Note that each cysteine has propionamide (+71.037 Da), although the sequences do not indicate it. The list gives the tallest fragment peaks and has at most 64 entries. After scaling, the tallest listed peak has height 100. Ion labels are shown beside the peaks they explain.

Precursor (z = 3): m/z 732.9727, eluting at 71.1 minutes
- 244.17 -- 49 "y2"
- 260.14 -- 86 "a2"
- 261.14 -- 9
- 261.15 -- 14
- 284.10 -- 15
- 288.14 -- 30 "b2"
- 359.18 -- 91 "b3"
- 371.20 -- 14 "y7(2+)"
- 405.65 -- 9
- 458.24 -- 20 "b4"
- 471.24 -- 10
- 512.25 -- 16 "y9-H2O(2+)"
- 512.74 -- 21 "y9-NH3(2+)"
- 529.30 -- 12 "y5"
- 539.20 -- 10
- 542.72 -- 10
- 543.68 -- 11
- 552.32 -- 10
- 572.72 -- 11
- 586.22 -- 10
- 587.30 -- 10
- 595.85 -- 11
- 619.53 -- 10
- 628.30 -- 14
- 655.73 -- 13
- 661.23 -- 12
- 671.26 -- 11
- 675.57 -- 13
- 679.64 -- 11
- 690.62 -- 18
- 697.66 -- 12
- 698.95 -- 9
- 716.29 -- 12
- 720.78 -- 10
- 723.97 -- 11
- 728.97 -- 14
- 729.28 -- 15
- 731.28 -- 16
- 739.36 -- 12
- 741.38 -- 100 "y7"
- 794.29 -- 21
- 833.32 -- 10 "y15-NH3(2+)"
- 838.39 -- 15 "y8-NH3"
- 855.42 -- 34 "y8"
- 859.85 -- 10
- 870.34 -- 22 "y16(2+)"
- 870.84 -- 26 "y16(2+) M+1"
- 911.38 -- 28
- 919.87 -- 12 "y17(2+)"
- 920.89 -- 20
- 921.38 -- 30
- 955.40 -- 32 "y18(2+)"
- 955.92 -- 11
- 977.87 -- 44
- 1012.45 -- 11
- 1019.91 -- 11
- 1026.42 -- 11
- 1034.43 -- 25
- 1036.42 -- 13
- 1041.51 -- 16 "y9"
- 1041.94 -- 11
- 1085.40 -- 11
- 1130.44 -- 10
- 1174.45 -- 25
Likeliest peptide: CIAVGESDGSIWNPDGIDPK, carrying an iron(III) ion in place of three protons (+52.911 Da) at an undetermined site (prob. 40%) or something else (prob. 60%)
Measured neutral mass: 2195.896 Da

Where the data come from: Source species: Homo sapiens. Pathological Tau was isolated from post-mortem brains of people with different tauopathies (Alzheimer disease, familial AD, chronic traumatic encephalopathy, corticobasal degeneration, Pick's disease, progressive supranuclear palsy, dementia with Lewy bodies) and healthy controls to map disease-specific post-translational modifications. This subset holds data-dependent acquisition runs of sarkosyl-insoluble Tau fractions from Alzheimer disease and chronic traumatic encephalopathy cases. Sample conditions: material: cerebral cortex; clinical group: chronic traumatic encephalopathy; extract: sarkosyl-insoluble fraction. Proteins were proteolysed with trypsin. Data acquired on timsTOF Pro.